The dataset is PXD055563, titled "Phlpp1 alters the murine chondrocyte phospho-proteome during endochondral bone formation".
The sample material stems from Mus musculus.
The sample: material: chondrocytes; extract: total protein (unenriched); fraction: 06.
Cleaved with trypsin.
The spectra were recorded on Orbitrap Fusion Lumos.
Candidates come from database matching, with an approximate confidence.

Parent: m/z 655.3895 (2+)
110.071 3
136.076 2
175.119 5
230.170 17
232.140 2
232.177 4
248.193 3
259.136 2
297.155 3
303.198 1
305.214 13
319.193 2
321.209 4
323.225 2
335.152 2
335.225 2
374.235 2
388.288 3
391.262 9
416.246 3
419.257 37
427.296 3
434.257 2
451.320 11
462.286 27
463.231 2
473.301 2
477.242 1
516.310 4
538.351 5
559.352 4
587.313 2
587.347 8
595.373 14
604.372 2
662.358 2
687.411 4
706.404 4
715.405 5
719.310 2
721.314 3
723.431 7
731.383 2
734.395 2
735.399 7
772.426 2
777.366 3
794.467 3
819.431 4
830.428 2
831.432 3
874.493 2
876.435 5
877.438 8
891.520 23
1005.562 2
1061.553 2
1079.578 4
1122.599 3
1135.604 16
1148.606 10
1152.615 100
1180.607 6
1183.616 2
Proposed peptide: [TMTpro]-NPAQGSK[TMTpro]
Certainty: confident, 99%
PTMs: a TMTpro tag on the N-terminus and a TMTpro tag on K7
Elemental formula: C44[13C]14H98N12[15N]4O17
Calculated mass: 1308.7647 Da
Explained intensity: 35%
Bond coverage: 6 of 6
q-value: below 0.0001
Species: Mus musculus
Measured neutral mass: 1308.764 Da
Stretches of unproven order: none
Interpreted peaks:
110.071 3 ?
136.076 2 ?
175.119 5 ?
230.170 17 ?
232.140 2 ?
232.177 4 ?
248.193 3 ?
259.136 2 ?
297.155 3 PAQ internal
303.198 1 ?
305.214 13 intact tag
319.193 2 ?
321.209 4 ?
323.225 2 ?
335.152 2 ?
335.225 2 ?
374.235 2 ?
388.288 3 ?
391.262 9 a_1
416.246 3 ?
419.257 37 b_1
427.296 3 ?
434.257 2 ?
451.320 11 y_1
462.286 27 ?
463.231 2 ?
473.301 2 ?
477.242 1 ?
516.310 4 b_2
538.351 5 y_2
559.352 4 a_3
587.313 2 ?
587.347 8 b_3
595.373 14 y_3
604.372 2 ?
662.358 2 ?
687.411 4 a_4
706.404 4 y_4-NH3
715.405 5 b_4
719.310 2 ?
721.314 3 ?
723.431 7 y_4
731.383 2 ?
734.395 2 ?
735.399 7 ?
772.426 2 b_5
777.366 3 ?
794.467 3 y_5
819.431 4 ?
830.428 2 ?
831.432 3 ?
874.493 2 y_6-NH3
876.435 5 ?
877.438 8 ?
891.520 23 y_6
1005.562 2 ?
1061.553 2 ?
1079.578 4 ?
1122.599 3 ?
1135.604 16 ?
1148.606 10 ?
1152.615 100 ?
1180.607 6 ?
1183.616 2 ?